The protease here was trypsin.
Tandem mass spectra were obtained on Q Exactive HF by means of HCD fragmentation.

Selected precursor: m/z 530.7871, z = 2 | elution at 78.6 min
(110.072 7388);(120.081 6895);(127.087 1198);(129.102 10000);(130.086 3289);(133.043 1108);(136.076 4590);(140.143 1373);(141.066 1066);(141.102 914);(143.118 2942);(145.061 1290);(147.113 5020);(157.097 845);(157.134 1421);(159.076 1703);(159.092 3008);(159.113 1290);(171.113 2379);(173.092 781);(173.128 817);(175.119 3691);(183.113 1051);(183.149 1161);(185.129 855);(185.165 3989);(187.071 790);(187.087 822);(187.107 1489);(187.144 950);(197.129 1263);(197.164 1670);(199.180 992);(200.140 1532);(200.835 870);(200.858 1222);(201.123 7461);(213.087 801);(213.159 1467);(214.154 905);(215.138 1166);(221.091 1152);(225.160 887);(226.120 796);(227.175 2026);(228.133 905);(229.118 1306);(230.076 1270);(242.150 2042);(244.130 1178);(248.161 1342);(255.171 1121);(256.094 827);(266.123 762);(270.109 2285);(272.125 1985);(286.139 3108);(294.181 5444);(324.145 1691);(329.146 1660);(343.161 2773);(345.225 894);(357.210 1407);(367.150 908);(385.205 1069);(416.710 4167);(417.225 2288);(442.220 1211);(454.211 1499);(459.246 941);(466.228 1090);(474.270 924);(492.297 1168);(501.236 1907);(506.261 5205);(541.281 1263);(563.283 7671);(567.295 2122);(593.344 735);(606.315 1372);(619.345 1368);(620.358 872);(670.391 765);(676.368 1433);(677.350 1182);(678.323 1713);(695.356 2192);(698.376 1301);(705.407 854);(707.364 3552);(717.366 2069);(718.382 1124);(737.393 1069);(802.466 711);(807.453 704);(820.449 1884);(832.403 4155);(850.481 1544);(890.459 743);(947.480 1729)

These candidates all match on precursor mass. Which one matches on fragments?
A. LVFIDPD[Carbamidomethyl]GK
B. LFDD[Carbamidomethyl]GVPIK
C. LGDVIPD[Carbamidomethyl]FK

Which one? C, LGDVIPD[Carbamidomethyl]FK.

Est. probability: 0.85
Peaks accounted for:
- 129.10: y1-H2O
- 563.28: y4
- 120.08: imm F
- 294.18: y2
- 147.11: y1
- 130.09: y1-NH3
- 286.14: b3
- 143.12: a2
- 171.11: b2
- 272.13: int(GDV)
- 947.48: y8
- 676.37: y5
- 357.21: a4
- 466.23: y3
- 385.21: b4
- 890.46: y7